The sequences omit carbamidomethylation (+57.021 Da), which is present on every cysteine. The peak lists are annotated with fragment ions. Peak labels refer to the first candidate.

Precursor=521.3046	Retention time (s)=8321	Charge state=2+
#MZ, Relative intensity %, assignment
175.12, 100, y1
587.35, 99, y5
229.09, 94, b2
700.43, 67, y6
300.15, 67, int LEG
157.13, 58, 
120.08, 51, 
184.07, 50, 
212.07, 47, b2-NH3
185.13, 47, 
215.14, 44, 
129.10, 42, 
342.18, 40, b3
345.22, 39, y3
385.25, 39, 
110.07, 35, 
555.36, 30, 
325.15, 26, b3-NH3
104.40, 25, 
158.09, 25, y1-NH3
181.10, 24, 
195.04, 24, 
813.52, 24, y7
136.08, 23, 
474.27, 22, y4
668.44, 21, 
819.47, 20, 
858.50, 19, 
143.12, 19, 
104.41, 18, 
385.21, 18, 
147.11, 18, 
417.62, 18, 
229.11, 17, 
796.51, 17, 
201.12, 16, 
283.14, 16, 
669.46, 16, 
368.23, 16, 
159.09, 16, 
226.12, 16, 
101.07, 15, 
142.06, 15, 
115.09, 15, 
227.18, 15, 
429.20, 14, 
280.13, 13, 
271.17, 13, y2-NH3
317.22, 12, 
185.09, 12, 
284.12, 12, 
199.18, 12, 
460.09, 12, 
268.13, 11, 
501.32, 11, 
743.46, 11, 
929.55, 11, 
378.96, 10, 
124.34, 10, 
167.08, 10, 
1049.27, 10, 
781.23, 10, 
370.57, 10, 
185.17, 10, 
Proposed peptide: NNLILEGIR (0.99)
Modifications: none | Error: -3.1 ppm | Bond coverage: 6 of 8 | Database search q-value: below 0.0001 | Protein's organism: Bordetella bronchiseptica

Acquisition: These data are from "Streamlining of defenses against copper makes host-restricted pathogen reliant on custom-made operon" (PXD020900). The biological source of the sample is Bordetella bronchiseptica. Sample details: material: cells; medium: Stainer-Scholte medium. The protease here was trypsin. The measurements were made on Q Exactive.